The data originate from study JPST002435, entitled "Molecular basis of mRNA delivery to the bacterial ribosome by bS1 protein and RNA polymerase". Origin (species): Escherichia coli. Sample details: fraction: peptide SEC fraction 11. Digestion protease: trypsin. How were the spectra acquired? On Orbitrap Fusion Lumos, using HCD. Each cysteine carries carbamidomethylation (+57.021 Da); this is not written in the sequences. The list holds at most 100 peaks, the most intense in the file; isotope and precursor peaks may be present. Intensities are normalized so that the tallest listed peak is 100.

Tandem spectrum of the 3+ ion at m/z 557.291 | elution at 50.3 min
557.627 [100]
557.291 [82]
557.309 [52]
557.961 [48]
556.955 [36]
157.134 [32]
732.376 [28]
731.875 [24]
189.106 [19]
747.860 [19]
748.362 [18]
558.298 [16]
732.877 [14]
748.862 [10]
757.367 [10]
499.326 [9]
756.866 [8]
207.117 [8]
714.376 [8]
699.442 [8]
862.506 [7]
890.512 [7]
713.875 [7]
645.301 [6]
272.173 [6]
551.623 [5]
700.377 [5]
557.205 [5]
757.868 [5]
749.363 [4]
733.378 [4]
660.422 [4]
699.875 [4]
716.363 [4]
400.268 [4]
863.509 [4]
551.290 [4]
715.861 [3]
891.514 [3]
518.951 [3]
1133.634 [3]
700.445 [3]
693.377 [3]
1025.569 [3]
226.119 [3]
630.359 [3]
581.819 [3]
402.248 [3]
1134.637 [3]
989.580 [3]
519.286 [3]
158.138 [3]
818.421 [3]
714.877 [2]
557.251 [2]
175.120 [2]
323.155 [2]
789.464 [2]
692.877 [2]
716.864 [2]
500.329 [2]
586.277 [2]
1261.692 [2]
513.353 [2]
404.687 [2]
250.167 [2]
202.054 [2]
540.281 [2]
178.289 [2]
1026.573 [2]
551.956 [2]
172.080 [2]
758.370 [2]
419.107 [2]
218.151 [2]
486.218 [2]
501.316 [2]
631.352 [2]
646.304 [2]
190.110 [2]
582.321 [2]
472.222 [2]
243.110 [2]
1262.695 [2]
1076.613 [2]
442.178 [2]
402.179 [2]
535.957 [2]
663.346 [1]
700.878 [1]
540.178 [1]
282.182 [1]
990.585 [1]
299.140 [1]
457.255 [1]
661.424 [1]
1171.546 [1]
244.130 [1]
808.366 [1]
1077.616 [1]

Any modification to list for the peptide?
No modifications to list.

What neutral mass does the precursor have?
From (m/z − 1.00728) × 3 we get 1668.851 Da.

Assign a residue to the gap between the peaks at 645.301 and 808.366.
The spacing of 163.065 matches tyrosine (Y), whose residue mass is 163.063.

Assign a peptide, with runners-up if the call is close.
DKTYHYYSLPLAAK
ID confidence: confident, 99%

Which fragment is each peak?
mz,ion
218.151,y2
226.119,b2-H2O
244.130,b2
250.167,y5 2+
282.182,internal PLA
323.155,b5 2+
402.179,internal TYH
404.687,b6 2+
486.218,b7 2+
499.326,y5
500.329,y5 isotope
518.951,y13 3+
519.286,y13 3+ isotope
551.290,precursor-H2O 3+
551.623,precursor-NH3 3+
551.956,precursor-NH3 3+ isotope
557.291,precursor 3+
557.627,precursor 3+ isotope
557.961,precursor 3+ 2nd isotope
558.298,precursor 3+ 3rd isotope
581.819,y10 2+
582.321,y10 2+ isotope
586.277,b9 2+
645.301,b5
646.304,b5 isotope
663.346,y11 2+
699.442,y7
700.445,y7 isotope
713.875,y12 2+
714.376,y12 2+ isotope
714.877,y12 2+ 2nd isotope
808.366,b6
862.506,y8
863.509,y8 isotope
1025.569,y9
1026.573,y9 isotope
1171.546,b9
Apparently also in the isolation window: EM(+15.99)AHQQIGMEVLNR [z=3] - y1 175.120, y3 402.248, y4 501.316, y5 630.359, y7 818.421